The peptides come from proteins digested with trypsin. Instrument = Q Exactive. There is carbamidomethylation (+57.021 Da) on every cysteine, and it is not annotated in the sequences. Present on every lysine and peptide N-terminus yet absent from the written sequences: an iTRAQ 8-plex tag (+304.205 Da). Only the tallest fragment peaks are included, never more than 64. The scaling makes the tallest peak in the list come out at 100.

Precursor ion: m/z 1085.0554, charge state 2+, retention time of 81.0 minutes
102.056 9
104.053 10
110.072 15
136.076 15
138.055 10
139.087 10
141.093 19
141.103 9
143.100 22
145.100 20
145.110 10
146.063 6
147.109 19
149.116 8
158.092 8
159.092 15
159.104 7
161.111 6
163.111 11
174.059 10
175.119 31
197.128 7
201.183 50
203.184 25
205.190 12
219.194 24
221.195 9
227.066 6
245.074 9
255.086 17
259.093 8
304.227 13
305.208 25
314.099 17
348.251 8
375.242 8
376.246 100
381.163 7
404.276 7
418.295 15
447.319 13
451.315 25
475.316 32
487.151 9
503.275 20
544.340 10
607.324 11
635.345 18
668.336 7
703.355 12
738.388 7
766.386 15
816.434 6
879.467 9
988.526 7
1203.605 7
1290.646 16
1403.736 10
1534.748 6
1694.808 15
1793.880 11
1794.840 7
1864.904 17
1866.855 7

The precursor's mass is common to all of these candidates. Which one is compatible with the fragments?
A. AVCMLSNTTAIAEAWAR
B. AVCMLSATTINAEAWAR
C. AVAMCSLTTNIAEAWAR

A = AVCMLSNTTAIAEAWAR. Counting the matched b and y ions gives 16 for A, 14 for B and 8 for C.

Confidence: 0.99
Explained peaks:
m/z 175.119: y(1) +R
m/z 503.275: y(4) +AWA
m/z 703.355: y(6) +AE
m/z 816.434: y(7) +I
m/z 988.526: y(9) +TA
m/z 1203.605: y(11) +NT
m/z 1290.646: y(12) +S
m/z 1403.736: y(13) +L
m/z 1534.748: y(14) +M
m/z 1694.808: y(15) +C
m/z 1793.880: y(16) +V
m/z 376.246: b(1) +A
m/z 475.316: b(2) +V
m/z 635.345: b(3) +C
m/z 766.386: b(4) +M
m/z 879.467: b(5) +L
m/z 158.092: y(1)-NH3
m/z 348.251: a(1)
m/z 447.319: a(2)
m/z 102.056: imm. E
m/z 104.053: imm. M
m/z 159.092: imm. W